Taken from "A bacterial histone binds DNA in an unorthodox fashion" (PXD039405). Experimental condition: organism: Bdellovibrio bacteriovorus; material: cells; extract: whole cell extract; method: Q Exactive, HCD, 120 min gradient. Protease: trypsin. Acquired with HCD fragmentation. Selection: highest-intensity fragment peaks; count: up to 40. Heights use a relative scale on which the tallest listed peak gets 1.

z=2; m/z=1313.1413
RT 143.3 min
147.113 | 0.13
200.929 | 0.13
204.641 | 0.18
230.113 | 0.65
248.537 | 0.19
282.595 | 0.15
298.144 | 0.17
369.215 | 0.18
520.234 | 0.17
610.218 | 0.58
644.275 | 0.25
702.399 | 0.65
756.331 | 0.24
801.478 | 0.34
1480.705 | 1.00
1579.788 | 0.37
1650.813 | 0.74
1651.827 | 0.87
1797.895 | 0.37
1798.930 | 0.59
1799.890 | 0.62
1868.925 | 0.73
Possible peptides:
#1 NNGGETALAFAVTNDAYDVAEELIK: very likely, 90%
Modified residues: none
Theoretical neutral mass: 2624.2606 Da
Share of listed intensity explained: 59%
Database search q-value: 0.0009
Peak annotations:
147.113 | 0.13 y(1)
200.929 | 0.13 ?
204.641 | 0.18 ?
230.113 | 0.65 ?
248.537 | 0.19 ?
282.595 | 0.15 ?
298.144 | 0.17 ?
369.215 | 0.18 ?
520.234 | 0.17 ?
610.218 | 0.58 ?
644.275 | 0.25 b(7)
702.399 | 0.65 y(6)
756.331 | 0.24 ?
801.478 | 0.34 y(7)
1480.705 | 1.00 y(13)
1579.788 | 0.37 y(14)
1650.813 | 0.74 y(15)
1651.827 | 0.87 y(15) iso1
1797.895 | 0.37 y(16)
1798.930 | 0.59 ?
1799.890 | 0.62 ?
1868.925 | 0.73 y(17)